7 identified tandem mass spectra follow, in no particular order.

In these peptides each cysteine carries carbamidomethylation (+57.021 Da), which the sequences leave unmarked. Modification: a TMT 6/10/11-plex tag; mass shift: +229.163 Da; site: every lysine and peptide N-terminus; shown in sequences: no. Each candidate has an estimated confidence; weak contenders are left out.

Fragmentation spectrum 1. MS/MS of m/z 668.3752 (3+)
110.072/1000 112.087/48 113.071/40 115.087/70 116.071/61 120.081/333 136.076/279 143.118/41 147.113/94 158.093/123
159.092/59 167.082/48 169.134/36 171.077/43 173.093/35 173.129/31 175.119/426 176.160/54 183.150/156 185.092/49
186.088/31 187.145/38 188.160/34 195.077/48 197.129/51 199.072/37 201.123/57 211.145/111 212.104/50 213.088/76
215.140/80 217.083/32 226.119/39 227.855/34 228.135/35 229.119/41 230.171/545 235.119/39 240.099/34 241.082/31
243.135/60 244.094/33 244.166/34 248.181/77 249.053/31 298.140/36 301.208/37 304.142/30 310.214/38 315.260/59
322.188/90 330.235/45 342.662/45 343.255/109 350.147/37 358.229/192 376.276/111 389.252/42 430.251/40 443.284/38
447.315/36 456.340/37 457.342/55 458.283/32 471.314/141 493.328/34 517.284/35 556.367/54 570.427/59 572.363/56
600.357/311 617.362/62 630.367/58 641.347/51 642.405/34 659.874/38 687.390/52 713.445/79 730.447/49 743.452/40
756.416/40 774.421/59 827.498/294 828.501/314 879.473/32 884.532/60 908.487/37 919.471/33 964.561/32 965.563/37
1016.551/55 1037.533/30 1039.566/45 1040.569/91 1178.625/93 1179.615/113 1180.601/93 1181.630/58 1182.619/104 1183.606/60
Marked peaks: {"175.12": "y(1)+", "389.25": "y(3)+", "617.36": "y(5)+", "730.45": "y(6)+", "964.56": "y(8)+", "358.23": "b(1)+", "471.31": "b(2)+", "600.36": "b(3)+", "713.45": "b(4)+", "1039.57": "b(7)+", "158.09": "y(1)-NH3+", "330.24": "a(1)+", "572.36": "a(3)+", "310.21": "int. PIV", "350.15": "int. PDH", "110.07": "imm H", "112.09": "imm R-NH3", "230.17": "whole tag", "965.56": "y(8)+ isotope"}
Potential peptides:
  QLEINPDHPIVETLR | 99%
Mods: only the fixed ones
Calculated mass: 2002.1050 Da
Protein: Heat shock protein 83 (Hsp83, P02828)
Precursor neutral mass: 2002.104 Da

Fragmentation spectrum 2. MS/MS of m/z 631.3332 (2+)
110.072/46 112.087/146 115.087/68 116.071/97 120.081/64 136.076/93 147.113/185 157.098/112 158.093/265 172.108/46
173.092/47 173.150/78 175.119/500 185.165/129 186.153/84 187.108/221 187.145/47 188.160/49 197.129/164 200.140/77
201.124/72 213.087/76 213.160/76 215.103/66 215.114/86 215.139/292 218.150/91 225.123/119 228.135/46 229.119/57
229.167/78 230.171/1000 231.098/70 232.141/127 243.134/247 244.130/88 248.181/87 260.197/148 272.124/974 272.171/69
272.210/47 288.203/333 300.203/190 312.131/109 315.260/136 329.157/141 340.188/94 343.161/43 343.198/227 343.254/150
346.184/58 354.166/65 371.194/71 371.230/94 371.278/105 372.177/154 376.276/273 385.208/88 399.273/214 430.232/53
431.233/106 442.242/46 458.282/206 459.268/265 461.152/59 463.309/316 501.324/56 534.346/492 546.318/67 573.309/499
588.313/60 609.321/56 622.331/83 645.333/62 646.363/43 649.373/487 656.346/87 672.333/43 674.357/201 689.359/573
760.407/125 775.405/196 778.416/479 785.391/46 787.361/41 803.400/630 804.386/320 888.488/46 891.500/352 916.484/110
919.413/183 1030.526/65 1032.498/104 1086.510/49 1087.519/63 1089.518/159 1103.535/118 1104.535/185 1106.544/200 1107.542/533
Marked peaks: {"175.12": "y(1)+", "232.14": "y(2)+", "346.18": "y(3)+", "459.27": "y(4)+", "588.31": "y(5)+", "689.36": "y(6)+", "804.39": "y(7)+", "919.41": "y(8)+", "343.25": "b(1)+", "458.28": "b(2)+", "573.31": "b(3)+", "674.36": "b(4)+", "803.40": "b(5)+", "916.48": "b(6)+", "1030.53": "b(7)+", "158.09": "y(1)-NH3+", "215.11": "y(2)-NH3+", "329.16": "y(3)-NH3+", "442.24": "y(4)-NH3+", "672.33": "y(6)-NH3+", "787.36": "y(7)-NH3+", "656.35": "b(4)-H2O+", "785.39": "b(5)-H2O+", "315.26": "a(1)+", "646.36": "a(4)+", "775.41": "a(5)+", "888.49": "a(6)+", "622.33": "parent-H2O++", "461.15": "int. DDTE", "112.09": "imm R-NH3", "230.17": "whole tag"}
Potential peptides:
  LDDTELNGR | 99%
Mods: only the fixed ones
Calculated mass: 1260.6513 Da
Protein: Serine-arginine protein 55 (B52, P26686)
Precursor neutral mass: 1260.652 Da

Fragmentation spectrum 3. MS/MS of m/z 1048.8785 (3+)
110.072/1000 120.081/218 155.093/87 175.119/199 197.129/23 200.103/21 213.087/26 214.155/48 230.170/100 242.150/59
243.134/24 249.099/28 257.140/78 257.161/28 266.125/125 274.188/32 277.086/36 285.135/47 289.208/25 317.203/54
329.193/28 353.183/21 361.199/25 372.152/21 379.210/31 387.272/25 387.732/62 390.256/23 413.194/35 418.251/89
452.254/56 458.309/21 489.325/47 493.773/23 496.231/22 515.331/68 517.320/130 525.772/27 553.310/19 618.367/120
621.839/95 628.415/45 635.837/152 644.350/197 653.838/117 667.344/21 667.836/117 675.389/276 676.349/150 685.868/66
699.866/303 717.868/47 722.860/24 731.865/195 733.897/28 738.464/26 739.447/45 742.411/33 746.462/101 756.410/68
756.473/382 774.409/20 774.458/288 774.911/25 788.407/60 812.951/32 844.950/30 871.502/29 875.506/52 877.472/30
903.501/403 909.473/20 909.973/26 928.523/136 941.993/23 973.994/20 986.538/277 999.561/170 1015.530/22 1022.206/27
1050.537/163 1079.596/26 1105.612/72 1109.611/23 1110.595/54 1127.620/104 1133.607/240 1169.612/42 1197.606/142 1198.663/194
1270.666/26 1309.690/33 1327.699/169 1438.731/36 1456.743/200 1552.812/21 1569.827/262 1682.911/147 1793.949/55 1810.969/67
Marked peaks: {"175.12": "y(1)+", "274.19": "y(2)+", "387.27": "y(3)+", "458.31": "y(4)+", "515.33": "y(5)+", "628.42": "y(6)+", "756.47": "y(7)+", "871.50": "y(8)+", "928.52": "y(9)+", "999.56": "y(10)+", "1127.62": "y(11)+", "1198.66": "y(12)+", "1327.70": "y(13)+", "1456.74": "y(14)+", "1569.83": "y(15)+", "1682.91": "y(16)+", "1810.97": "y(17)+", "317.20": "b(1)+", "418.25": "b(2)+", "517.32": "b(3)+", "618.37": "b(4)+", "675.39": "b(5)+", "774.46": "b(6)+", "903.50": "b(7)+", "1050.54": "b(8)+", "1197.61": "b(9)+", "667.84": "b(10)++", "731.87": "b(11)++", "788.41": "b(12)++", "844.95": "b(13)++", "909.47": "b(14)++", "973.99": "b(15)++", "257.16": "y(2)-NH3+", "739.45": "y(7)-NH3+", "1109.61": "y(11)-H2O+", "1110.60": "y(11)-NH3+", "1309.69": "y(13)-H2O+", "1438.73": "y(14)-H2O+", "1552.81": "y(15)-NH3+", "1793.95": "y(17)-NH3+", "986.54": "b(8)-CH4SO+", "1133.61": "b(9)-CH4SO+", "1270.67": "b(10)-CH4SO+", "722.86": "b(11)-H2O++", "289.21": "a(1)+", "390.26": "a(2)+", "489.33": "a(3)+", "746.46": "a(6)+", "875.51": "a(7)+", "1169.61": "a(9)+", "200.10": "int. AQ", "214.16": "int. QI-CO", "242.15": "int. QI", "243.13": "int. LE", "257.14": "int. FH-CO", "266.13": "int. HQ", "277.09": "int. EM[Oxidation]", "285.14": "int. FH", "372.15": "int. QAGD", "379.21": "int. HQI", "413.19": "int. FHQ", "110.07": "imm H", "120.08": "imm F", "230.17": "whole tag", "909.97": "b(14)++ isotope"}
Potential peptides:
  STVTGVEM[Oxidation]FHQILEEAQAGDQLGALVR | 99%
Mods: oxidation on M8
Calculated mass: 3143.6124 Da
Precursor neutral mass: 3143.614 Da

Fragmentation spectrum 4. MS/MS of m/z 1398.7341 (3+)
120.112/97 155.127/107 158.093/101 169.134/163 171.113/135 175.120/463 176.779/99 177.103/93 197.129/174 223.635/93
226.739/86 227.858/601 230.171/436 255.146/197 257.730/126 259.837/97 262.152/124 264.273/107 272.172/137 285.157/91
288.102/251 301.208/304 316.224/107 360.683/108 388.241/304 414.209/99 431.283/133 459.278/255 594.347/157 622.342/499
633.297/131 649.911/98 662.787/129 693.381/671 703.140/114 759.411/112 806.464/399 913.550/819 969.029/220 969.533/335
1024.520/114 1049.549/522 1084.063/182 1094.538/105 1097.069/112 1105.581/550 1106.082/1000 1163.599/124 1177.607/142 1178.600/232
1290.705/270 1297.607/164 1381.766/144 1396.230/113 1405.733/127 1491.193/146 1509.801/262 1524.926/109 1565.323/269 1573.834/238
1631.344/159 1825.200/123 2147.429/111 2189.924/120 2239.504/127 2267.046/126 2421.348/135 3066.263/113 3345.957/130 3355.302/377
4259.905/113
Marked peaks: {"175.12": "y(1)+", "272.17": "y(2)+", "913.55": "y(9)+", "1290.71": "y(12)+", "1405.73": "y(13)+", "969.03": "y(17)++", "1105.58": "y(20)++", "301.21": "b(1)+", "388.24": "b(2)+", "459.28": "b(3)+", "622.34": "b(4)+", "693.38": "b(5)+", "806.46": "b(6)+", "1049.55": "b(8)+", "1177.61": "b(9)+", "158.09": "y(1)-NH3+", "255.15": "y(2)-NH3+", "1097.07": "y(20)-NH3++", "431.28": "a(3)+", "594.35": "a(4)+", "169.13": "int. PV-CO", "171.11": "int. AV", "197.13": "int. PV", "285.16": "int. VNA", "230.17": "whole tag", "969.53": "y(17)++ isotope", "1106.08": "y(20)++ isotope"}
Potential peptides:
  ASAYALQDQPVVNAVIDGTDIVYRDYVDISVAVATPR | 90%
Mods: only the fixed ones
Calculated mass: 4193.1847 Da
Protein: Dihydrolipoyllysine-residue succinyltransferase component of 2-oxoglutarate dehydrogenase complex, mitochondrial (Dlst, Q9VGQ1)
Precursor neutral mass: 4193.180 Da

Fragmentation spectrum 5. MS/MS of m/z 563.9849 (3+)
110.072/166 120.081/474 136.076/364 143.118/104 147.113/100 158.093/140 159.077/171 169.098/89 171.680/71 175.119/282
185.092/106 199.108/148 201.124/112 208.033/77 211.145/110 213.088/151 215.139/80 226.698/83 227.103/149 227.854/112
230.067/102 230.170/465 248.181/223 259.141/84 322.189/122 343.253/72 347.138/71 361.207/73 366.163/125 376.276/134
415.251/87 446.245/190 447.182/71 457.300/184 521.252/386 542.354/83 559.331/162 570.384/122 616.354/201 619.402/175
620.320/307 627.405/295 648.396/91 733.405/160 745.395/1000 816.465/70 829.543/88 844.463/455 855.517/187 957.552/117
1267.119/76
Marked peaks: {"175.12": "y(1)+", "521.25": "y(5)+", "620.32": "y(6)+", "733.41": "y(7)+", "446.25": "b(2)+", "559.33": "b(3)+", "616.35": "b(4)+", "745.40": "b(5)+", "844.46": "b(6)+", "957.55": "b(7)+", "158.09": "y(1)-NH3+", "259.14": "y(2)-NH3+", "816.47": "a(6)+", "347.14": "int. GGMT", "230.17": "whole tag"}
Potential peptides:
  SEIGEVLLVGGMTR | 99%
Mods: only the fixed ones
Calculated mass: 1688.9334 Da
Protein: Heat shock 70 kDa protein cognate 5 (Hsc70-5, P29845)
Precursor neutral mass: 1688.933 Da

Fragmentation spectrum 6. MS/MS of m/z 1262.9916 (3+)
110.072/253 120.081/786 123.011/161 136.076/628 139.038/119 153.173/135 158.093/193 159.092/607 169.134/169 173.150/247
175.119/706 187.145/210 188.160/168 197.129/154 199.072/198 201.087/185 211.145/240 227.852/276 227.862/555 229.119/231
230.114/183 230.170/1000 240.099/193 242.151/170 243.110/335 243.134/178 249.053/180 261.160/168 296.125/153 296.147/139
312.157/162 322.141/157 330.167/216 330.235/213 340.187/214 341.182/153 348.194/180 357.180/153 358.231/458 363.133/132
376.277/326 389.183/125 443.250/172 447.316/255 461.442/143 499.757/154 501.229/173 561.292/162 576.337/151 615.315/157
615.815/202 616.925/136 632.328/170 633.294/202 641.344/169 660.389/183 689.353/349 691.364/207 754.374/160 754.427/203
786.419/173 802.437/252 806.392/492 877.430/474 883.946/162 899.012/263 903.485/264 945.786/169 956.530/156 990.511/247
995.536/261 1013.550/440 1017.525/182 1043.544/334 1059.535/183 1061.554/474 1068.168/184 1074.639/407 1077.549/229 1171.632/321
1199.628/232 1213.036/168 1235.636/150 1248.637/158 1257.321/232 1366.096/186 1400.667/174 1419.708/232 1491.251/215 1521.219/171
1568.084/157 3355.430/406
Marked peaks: {"175.12": "y(1)+", "660.39": "y(5)+", "1074.64": "y(9)+", "899.01": "y(13)++", "956.53": "y(14)++", "358.23": "b(1)+", "576.34": "b(3)+", "691.36": "b(4)+", "806.39": "b(5)+", "877.43": "b(6)+", "990.51": "b(7)+", "1061.55": "b(8)+", "158.09": "y(1)-NH3+", "1043.54": "b(8)-H2O+", "330.24": "a(1)+", "1257.32": "parent-NH3+++", "312.16": "int. LDT-H2O", "330.17": "int. LDT", "357.18": "int. LNE", "443.25": "int. LDTL", "120.08": "imm F", "136.08": "imm Y", "230.17": "whole tag"}
Potential peptides:
  QAFDDAIAELDTLNEDSYKDSTLIMQLLR | 90%
Mods: only the fixed ones
Calculated mass: 3785.9439 Da
Protein: 14-3-3 protein zeta (14-3-3zeta, P29310)
Precursor neutral mass: 3785.953 Da

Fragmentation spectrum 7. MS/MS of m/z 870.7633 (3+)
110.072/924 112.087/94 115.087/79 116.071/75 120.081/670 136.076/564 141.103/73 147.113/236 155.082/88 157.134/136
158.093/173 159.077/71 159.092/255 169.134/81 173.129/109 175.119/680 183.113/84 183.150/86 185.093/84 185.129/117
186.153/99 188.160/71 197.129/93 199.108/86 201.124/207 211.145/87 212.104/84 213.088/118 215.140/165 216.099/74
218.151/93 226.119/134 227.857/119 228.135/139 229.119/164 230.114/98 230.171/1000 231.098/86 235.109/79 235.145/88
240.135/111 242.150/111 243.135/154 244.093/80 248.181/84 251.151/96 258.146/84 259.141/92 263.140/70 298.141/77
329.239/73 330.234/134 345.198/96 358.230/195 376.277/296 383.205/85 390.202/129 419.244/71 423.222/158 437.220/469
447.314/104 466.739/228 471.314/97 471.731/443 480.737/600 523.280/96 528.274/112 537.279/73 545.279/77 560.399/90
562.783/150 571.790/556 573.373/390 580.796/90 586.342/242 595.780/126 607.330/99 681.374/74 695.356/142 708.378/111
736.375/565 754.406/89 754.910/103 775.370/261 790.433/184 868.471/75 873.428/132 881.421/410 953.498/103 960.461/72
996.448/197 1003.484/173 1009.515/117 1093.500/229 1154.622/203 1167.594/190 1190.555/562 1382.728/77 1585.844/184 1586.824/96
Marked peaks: {"175.12": "y(1)+", "419.24": "y(3)+", "695.36": "y(5)+", "881.42": "y(7)+", "996.45": "y(8)+", "1093.50": "y(9)+", "1190.56": "y(10)+", "595.78": "y(10)++", "607.33": "b(3)+", "736.38": "b(4)+", "873.43": "b(5)+", "437.22": "b(5)++", "960.46": "b(6)+", "480.74": "b(6)++", "537.28": "b(7)++", "580.80": "b(8)++", "158.09": "y(1)-NH3+", "471.73": "b(6)-H2O++", "528.27": "b(7)-H2O++", "571.79": "b(8)-H2O++", "708.38": "a(4)+", "173.13": "int. SI-CO", "183.11": "int. SI-H2O", "183.15": "int. IP-CO", "185.09": "int. PD-CO", "201.12": "int. SI", "211.15": "int. IP", "213.09": "int. PD", "215.14": "int. EL-CO", "231.10": "int. ET", "235.11": "int. SF", "243.14": "int. EL", "390.20": "int. FEL", "423.22": "int. IPPD", "110.07": "imm H", "112.09": "imm R-NH3", "120.08": "imm F", "230.17": "whole tag"}
Potential peptides:
  FETEHSISFIPPDGEFELMR | 99%
Mods: only the fixed ones
Calculated mass: 2609.2675 Da
Protein: Adaptor protein complex 2, mu subunit, isoform A (AP-2mu, O62530)
Precursor neutral mass: 2609.268 Da

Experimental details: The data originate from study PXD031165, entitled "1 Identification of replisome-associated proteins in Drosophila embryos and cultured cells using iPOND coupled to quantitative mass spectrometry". Species of origin: Drosophila melanogaster. The sample: extract: iPOND streptavidin pull-down of EdU-labelled nascent chromatin; multiplexed conditions: EdU pulse and thymidine chase replicates. Proteins were proteolysed with trypsin. Fragmentation was carried out by HCD.